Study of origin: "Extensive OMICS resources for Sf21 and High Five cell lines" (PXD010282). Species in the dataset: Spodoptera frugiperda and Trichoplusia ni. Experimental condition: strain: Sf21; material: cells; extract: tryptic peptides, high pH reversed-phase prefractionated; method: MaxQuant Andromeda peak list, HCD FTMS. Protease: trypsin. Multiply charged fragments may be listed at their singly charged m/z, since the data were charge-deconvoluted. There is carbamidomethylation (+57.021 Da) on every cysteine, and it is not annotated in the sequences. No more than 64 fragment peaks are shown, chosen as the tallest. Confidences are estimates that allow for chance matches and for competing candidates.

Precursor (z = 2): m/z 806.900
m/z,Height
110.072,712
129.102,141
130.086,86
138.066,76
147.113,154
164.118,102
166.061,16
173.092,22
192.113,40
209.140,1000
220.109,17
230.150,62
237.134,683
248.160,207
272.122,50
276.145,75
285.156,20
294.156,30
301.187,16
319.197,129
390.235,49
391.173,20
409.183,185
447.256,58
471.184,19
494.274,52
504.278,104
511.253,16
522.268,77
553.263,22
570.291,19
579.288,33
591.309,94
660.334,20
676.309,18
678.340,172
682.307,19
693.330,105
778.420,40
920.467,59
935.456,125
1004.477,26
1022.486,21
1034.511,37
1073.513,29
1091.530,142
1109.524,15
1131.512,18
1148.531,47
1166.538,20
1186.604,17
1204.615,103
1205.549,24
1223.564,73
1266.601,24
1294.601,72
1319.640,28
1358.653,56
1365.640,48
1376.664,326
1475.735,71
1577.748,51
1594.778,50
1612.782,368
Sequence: HVGDLGNIESSGGAATK, 0.99
PTMs: none; Monoisotopic mass: 1611.7853 Da; Explained intensity: 92%; Bond coverage: 15 of 16; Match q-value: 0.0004; Precursor neutral mass: 1611.785 Da; Residues the ladder does not order: I8-E9
Matched peaks:
209.14  a2
110.07  imm H
237.13  b2
1612.78  prec
1376.66  y15
248.16  y2
409.18  b4
678.34  y8
147.11  y1
1091.53  y12
129.10  y1-18
319.20  y3
935.46  b9
693.33  b7
504.28  y6
1204.62  y13
591.31  y7
130.09  y1-17
522.27  b5
276.15  b3-18
1223.56  b13
1294.60  b14
1475.74  y16
230.15  y2-18
920.47  y10
447.26  y5
1358.65  y15-18
494.27  a5
272.12  internal VGD
390.24  y4
1365.64  b15
1148.53  b12-18
1034.51  y11
579.29  b6
294.16  b3
1073.51  y12-18
1319.64  y14
1004.48  b10-18
1266.60  a14
1205.55  b13-18
173.09  internal AT
1022.49  b10
1166.54  b12
285.16  internal LGN
391.17  b4-18
676.31  b7-17
1186.60  y13-18
301.19  y3-18
1109.52  b11